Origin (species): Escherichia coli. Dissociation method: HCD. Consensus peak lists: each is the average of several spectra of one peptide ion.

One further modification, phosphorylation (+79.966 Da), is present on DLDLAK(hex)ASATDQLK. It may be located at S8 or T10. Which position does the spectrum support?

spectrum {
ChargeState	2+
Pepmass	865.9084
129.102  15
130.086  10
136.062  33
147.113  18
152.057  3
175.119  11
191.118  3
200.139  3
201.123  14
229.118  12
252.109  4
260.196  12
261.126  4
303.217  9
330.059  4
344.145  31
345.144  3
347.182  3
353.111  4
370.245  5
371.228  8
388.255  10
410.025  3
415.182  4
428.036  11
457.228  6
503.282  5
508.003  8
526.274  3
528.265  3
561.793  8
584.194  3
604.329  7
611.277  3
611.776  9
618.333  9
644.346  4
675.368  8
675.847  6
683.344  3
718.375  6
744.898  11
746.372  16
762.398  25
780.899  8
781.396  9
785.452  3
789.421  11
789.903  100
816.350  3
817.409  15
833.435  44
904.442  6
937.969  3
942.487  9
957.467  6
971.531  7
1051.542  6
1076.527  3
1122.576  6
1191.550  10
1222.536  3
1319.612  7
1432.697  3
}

On the basis of y5 at 604.329 and y6 at 675.368, the site that fits is S8, not T10. The site is S8, and the peptide is written DLDLAK(hex)AS(ph)ATDQLK.

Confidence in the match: near certain
Peak labels: 129.10 -> y1-18, 130.09 -> y1-17, 147.11 -> y1, 201.12 -> a2, 229.12 -> b2, 260.20 -> y2, 344.15 -> b3, 345.14 -> TDQ internal, 370.25 -> y3-18, 371.23 -> y3-17, 388.26 -> y3, 457.23 -> b4, 503.28 -> y4, 528.27 -> b5, 604.33 -> y5, 675.37 -> y6